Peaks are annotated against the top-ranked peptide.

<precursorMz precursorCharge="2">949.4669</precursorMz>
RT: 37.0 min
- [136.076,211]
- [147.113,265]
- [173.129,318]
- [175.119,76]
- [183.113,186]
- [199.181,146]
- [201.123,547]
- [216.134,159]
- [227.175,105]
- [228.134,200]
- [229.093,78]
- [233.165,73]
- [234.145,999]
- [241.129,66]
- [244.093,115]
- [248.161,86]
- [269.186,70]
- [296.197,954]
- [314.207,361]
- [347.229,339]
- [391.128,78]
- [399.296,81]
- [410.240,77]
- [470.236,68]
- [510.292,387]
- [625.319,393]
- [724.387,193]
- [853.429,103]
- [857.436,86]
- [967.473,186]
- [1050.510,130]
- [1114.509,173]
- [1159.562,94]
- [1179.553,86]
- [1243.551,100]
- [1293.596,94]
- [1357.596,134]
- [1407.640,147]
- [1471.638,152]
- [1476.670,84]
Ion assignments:
  147.113 y1
  234.145 y2
  347.229 y3
  510.292 y4
  625.319 y5
  724.387 y6
  853.429 y7
  967.473 y8
  1114.509 y9
  1243.551 y10
  1357.596 y11
  1471.638 y12
  201.123 b2
  314.207 b3
  216.134 y2-H2O
  1050.510 y9-CH4SO
  1179.553 y10-CH4SO
  1293.596 y11-CH4SO
  1407.640 y12-CH4SO
  183.113 b2-H2O
  296.197 b3-H2O
  173.129 a2
  199.181 internal-IL-CO
  227.175 internal-IL
  228.134 internal-LN
  229.093 internal-NN
  244.093 internal-NE
  391.128 internal-NEM[Oxidation]
  136.076 Y immonium
Best candidate: ISILNNEM[Oxidation]NEVDYISK
Estimated confidence: 99%
Close rivals: none
Modifications: oxidation on M8; Calculated monoisotopic mass: 1896.9139 Da; Share of listed intensity explained: 90%; Backbone bonds with an ion: 14 of 15; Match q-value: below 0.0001; Protein match: Exported protein, putative phage protein (VSAL_I1922, B6EGM7); Location: 263-278; Precursor neutral mass: 1896.919 Da

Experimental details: The analysed material came from Aliivibrio salmonicida LFI1238. Sample details: strain: LFI1238; medium: minimal medium with 1% beta-chitin as sole carbon source; time: mid-exponential phase. The digest was prepared with trypsin. Fragmentation: HCD; instrument: Q Exactive.